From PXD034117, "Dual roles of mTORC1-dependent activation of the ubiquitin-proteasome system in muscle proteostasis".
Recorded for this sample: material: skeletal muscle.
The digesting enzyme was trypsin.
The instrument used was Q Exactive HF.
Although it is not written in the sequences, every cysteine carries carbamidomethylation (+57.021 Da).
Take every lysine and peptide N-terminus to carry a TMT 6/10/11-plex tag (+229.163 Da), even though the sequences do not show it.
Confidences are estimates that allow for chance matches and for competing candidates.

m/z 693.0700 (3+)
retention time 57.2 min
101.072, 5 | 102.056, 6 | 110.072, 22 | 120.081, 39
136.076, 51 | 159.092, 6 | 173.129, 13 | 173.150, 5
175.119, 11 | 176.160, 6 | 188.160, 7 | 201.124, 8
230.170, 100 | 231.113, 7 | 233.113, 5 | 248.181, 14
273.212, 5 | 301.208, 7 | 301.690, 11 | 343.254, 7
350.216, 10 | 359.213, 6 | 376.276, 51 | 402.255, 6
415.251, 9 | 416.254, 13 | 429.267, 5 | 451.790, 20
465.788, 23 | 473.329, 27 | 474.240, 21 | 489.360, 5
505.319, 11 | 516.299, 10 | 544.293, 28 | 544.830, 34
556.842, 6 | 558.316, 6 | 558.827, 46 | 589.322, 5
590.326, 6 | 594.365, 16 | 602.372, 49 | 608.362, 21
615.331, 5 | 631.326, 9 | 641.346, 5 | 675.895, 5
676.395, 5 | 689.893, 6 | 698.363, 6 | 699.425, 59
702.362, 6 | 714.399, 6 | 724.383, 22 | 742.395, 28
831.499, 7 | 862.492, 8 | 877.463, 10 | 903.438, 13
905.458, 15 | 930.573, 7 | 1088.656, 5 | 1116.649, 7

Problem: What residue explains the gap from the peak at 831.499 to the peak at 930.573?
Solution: A difference of 99.074 is observed; it matches valine (V), residue mass 99.068.

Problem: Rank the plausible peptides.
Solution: EDKVWVYPPEK
How sure: 99%

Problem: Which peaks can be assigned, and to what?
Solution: 102.056 [E immonium] | 136.076 [Y immonium] | 159.092 [W immonium] | 230.170 [cleaved tag] | 301.690 [y3++] | 350.216 [y4++] | 359.213 [b1] | 376.276 [y1] | 416.254 [b3++] | 465.788 [b4++] | 474.240 [b2] | 505.319 [y2] | 558.827 [b5++] | 602.372 [y3] | 608.362 [b6++] | 689.893 [b7++] | 699.425 [y4] | 831.499 [b3] | 862.492 [y5] | 930.573 [b4] | 1088.656 [a5] | 1116.649 [b5]

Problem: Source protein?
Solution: Hemopexin (Hpx, Q91X72), residues 112 to 122 (not unique: other genes encoding it, 1).

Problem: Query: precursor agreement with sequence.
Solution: The m/z calculates to 693.0694, so the error is +0.8 ppm.